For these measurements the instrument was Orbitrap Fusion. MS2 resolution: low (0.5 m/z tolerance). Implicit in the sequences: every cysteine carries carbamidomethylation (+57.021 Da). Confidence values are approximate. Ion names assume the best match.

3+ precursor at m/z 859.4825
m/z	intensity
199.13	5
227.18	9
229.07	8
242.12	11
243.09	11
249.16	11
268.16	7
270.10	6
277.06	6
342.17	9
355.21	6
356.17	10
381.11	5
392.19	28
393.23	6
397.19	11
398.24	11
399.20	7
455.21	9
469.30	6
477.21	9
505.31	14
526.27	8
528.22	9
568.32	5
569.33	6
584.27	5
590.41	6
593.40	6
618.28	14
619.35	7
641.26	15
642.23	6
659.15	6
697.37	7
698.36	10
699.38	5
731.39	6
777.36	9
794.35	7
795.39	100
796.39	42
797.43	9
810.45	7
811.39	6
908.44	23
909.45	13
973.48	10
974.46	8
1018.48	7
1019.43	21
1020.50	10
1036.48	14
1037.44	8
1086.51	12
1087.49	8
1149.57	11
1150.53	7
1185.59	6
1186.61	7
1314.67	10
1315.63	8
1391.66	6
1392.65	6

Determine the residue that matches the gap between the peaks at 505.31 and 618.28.
Observed difference: 112.97. Matching residue: leucine or isoleucine (L/I). Residue mass: 113.08.

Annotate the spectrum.
y7 (795.39) | y7 iso1 (796.39) | b3 (392.19) | y8 (908.44) | y9-NH3 (1019.43) | y5 (641.26) | y9 (1036.48) | b4 (505.31) | b5 (618.28) | y8 iso1 (909.45) | b9 (1086.51) | a2 (249.16) | y10 (1149.57) | b11 (1314.67) | y9-NH3 iso1 (1020.50) | b8 (973.48) | y6 (698.36) | y7-H2O (777.36) | y8 2+ (455.21) | a4 (477.21) | y4 (528.22) | b11 iso1 (1315.63) | b9 iso1 (1087.49) | b8 iso1 (974.46) | y9 iso1 (1037.44) | y9-H2O (1018.48) | b5 iso1 (619.35) | y12 (1391.66) | b2 (277.06) | y12 iso1 (1392.65) | y5 iso1 (642.23) | b3 iso1 (393.23) | y2 (270.10) | b6 (731.39) | b10 (1185.59) | y6 iso1 (699.38) | y3-H2O (381.11)

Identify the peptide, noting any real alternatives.
LYDIILQNLVELLQLPGLEEDK[Label:13C(6)15N(2)] 0.99

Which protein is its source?
Signal recognition particle subunit SRP68 (SRP68, Q9UHB9), residues 427 to 448.

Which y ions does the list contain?
y2, y4, y5, y6, y7, y8, y9, y10 and y12.

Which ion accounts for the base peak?
The peak at m/z 795.39 is y7: the last 7 residues (PGLEEDK), charge 1+.

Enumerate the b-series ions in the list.
b2, b3, b4, b5, b6, b8, b9, b10 and b11.